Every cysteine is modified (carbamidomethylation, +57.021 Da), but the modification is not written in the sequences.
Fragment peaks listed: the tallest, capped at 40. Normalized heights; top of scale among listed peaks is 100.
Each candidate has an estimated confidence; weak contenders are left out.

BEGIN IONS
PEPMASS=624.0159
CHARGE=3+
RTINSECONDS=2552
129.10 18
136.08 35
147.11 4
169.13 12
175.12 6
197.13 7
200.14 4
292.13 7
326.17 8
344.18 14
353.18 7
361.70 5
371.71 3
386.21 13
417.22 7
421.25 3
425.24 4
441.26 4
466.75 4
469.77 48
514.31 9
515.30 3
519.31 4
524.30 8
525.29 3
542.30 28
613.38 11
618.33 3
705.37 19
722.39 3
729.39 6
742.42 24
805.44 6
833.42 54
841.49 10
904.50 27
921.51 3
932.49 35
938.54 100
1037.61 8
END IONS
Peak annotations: 175.12 (y1), 386.21 (y3), 514.31 (y4), 613.38 (y5), 742.42 (y6), 371.71 (y6^2), 841.49 (y7), 421.25 (y7^2), 938.54 (y8), 469.77 (y8^2), 1037.61 (y9), 519.31 (y9^2), 441.26 (b5), 542.30 (b6), 705.37 (b7), 353.18 (b7^2), 833.42 (b8), 417.22 (b8^2), 932.49 (b9), 466.75 (b9^2), 921.51 (y8-NH3), 524.30 (b6-H2O), 344.18 (b7-H2O^2), 805.44 (a8), 904.50 (a9), 618.33 (parent-NH3^3), 169.13 (internal VP-CO), 197.13 (internal VP), 292.13 (internal YQ), 326.17 (internal PVE), 425.24 (internal VPVE), 136.08 (imm(Y))
Best match: RVGGATYQVPVEVKPNR (confident)
Mods: none; Formula: C82H136N26O24; Calculated monoisotopic mass: 1869.0221 Da; Error: +2.0 ppm; Matched intensity: 92%; Bonds covered: 11 of 16; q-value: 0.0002; Observed mass: 1869.026 Da

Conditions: Digestion was done with trypsin.